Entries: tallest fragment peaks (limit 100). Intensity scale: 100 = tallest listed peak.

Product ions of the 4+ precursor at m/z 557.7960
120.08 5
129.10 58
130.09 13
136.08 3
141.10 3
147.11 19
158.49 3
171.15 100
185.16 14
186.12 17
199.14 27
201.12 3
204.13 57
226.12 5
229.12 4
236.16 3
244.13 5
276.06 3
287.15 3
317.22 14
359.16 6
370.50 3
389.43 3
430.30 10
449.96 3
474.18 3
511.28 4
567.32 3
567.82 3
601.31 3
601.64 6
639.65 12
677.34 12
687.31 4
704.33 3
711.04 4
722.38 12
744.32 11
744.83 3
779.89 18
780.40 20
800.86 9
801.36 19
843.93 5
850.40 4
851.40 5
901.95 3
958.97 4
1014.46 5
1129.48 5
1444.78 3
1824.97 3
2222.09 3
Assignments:
mz,ion
147.11,y1
204.13,y2
317.22,y3
430.30,y4
567.32,y10^2+
722.38,y12^2+
779.89,y13^2+
601.31,y15^3+
958.97,y16^2+
639.65,y16^3+
677.34,y17^3+
199.14,b2
129.10,y1-H2O
130.09,y1-NH3
186.12,y2-H2O
171.15,a2
201.12,internal LD-CO
229.12,internal LD
244.13,internal DK
359.16,internal DDK
474.18,internal DDKD
120.08,imm(F)
136.08,imm(Y)
567.82,y10^2+ isotope
601.64,y15^3+ isotope
780.40,y13^2+ isotope
Best match: VVLDDKDYFLFRDGDILGK, almost certain
Modifications: none
Molecular formula: C103H158N24O31
Monoisotopic mass: 2227.1525 Da
Matched intensity: 76%
Source protein: 10 kDa heat shock protein, mitochondrial (HSPE1, P61604)
Organism: Homo sapiens
Measured neutral mass: 2227.155 Da
Residues the ladder does not order: D5-K6, Y8-F9, L10-D15

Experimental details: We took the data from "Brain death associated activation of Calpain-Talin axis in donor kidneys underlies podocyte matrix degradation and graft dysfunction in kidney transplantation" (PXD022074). Species of origin: Homo sapiens. Proteolysis: trypsin. Measurements were performed with Q Exactive HF as the instrument.